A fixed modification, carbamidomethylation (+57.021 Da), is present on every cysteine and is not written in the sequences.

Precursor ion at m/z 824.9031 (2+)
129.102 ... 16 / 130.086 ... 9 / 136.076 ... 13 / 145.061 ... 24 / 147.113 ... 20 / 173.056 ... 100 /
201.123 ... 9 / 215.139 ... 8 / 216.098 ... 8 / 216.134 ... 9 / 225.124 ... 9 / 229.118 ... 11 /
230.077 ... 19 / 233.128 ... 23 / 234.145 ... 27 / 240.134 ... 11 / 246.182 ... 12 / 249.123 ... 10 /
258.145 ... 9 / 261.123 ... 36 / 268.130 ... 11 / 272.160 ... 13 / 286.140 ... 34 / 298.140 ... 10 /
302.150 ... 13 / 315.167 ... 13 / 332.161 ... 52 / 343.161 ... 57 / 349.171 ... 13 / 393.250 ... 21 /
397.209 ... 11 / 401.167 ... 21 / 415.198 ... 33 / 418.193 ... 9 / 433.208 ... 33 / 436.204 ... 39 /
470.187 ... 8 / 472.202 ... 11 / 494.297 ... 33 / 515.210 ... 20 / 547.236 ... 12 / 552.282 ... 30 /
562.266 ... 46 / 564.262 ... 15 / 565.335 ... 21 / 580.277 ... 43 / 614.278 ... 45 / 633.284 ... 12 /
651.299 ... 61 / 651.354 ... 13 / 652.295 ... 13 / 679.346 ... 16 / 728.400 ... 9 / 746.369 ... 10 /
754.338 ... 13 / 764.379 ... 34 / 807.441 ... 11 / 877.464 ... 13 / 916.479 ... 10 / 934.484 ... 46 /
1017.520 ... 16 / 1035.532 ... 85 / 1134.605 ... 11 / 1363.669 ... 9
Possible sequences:
1) [+43.0058]-ELDNVTGLLSQSDSK | almost certain
Bonds covered: 14 of 14
Taxon: Homo sapiens
Assignments: b1 173.056; y10 1035.532; y6 651.299; internal LDN 343.161; y9 934.484; b5 614.278; y4 436.204; b2 286.140; y7 764.379; y2 234.145; a1 145.061; b3 401.167; y1 147.113; b4 515.210; internal DN 230.077; y1-H2O 129.102; y10-H2O 1017.520; y5 564.262; b7-H2O 754.338; y8 877.464; internal TGL 272.160; internal NVT 315.167; y3 349.171; y5-NH3 547.236; y6-H2O 633.284; y11 1134.605; b2-H2O 268.130; internal LD 229.118; y7-H2O 746.369; y9-H2O 916.479; y13 1363.669; y1-NH3 130.086; internal VT 201.123; y2-H2O 216.134; a2 258.145; y4-H2O 418.193; internal SQ 216.098

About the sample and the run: Sample source (organism): Homo sapiens. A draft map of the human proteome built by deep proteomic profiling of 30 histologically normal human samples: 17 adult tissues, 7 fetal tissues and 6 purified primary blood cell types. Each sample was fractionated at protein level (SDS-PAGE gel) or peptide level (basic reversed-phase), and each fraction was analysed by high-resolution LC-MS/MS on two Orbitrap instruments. Sample conditions: clinical group: histologically normal; time: adult; material: monocytes; extract: basic reversed-phase peptide fractionation; method: basic reversed-phase fractionation, LTQ Orbitrap Elite; fraction: 08. The fragmentation method was HCD.